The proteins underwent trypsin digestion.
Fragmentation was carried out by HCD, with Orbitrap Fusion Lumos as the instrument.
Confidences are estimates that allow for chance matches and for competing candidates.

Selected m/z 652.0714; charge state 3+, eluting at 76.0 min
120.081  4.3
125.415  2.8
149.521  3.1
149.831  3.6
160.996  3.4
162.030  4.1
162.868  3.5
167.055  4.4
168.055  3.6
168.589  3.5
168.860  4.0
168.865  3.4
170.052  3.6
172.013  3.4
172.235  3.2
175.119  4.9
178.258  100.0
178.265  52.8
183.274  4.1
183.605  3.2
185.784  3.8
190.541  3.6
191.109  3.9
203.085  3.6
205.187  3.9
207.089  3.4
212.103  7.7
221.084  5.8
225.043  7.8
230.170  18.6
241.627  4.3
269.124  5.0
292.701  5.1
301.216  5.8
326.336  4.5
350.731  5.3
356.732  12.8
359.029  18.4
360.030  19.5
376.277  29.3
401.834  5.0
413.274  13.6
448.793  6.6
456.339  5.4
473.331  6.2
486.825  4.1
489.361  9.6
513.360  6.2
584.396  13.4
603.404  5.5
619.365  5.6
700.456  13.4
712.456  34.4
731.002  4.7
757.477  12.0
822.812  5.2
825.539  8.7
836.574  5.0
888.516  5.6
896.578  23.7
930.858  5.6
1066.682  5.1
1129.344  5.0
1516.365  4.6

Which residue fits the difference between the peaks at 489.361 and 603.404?
A residue mass of 114.043, that of asparagine (N), matches the observed gap of 114.043.

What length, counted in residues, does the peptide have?
It contains 14 residues.

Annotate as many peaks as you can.
376.28 is y1; 489.36 is y2; 603.40 is y3; 700.46 is y4; 350.73 is y4++; 757.48 is y5; 888.52 is y6; 456.34 is b2; 584.40 is b3; 712.46 is b4; 825.54 is b5; 896.58 is b6; 1066.68 is b8; 269.12 is internal GPN; 230.17 is whole tag

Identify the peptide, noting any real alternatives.
[+229.1629]-ILQQLAVAMGPNIK[+229.1629]
How sure: 99%

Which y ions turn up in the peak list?
y1, y2, y3, y4, y5 and y6.